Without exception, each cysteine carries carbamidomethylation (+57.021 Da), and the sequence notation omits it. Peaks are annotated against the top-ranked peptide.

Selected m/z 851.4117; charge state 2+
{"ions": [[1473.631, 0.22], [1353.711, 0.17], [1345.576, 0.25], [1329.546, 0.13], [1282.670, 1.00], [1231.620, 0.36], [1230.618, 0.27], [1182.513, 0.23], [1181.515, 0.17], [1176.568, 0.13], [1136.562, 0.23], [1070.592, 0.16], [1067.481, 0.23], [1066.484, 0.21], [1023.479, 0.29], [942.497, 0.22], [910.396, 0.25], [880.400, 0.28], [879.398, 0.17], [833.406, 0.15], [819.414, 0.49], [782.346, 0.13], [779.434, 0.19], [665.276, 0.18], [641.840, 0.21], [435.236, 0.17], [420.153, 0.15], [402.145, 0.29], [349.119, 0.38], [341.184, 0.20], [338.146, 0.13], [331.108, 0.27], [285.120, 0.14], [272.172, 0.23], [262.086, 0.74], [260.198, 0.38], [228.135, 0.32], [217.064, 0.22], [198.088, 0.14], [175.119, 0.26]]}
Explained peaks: 260.198 y_2+ | 779.434 y_6+ | 942.497 y_7+ | 1070.592 y_8+ | 1282.670 y_10+ | 641.840 y_10++ | 1353.711 y_11+ | 262.086 b_2+ | 349.119 b_3+ | 420.153 b_4+ | 1329.546 b_11+ | 665.276 b_11++ | 198.088 b_2-CH4SO+ | 285.120 b_3-CH4SO+ | 331.108 b_3-H2O+ | 402.145 b_4-H2O+ | 819.414 parent-CH4SO++ | 341.184 internal PDK
Top candidate: M[Oxidation]NSAPDKYYNELIK
Certainty: confident
Modifications: oxidation on M1
Chemical formula: C75H116N18O25S
Theoretical neutral mass: 1700.8080 Da
Error: +0.5 ppm
Bond coverage: 8 of 13
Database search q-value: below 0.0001
Observed mass: 1700.809 Da
Order not shown by the fragments: M1-N2, P5-D6, Y9-E11, I13-K14

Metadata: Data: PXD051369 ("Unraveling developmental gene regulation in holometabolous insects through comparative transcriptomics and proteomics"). The sample material stems from Bombyx mori. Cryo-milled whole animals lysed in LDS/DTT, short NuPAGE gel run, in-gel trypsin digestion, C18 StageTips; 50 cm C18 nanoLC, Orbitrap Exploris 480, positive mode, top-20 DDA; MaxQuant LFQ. Enzymatic digestion was performed using trypsin. Fragmentation by HCD; spectra measured on Orbitrap Exploris 480.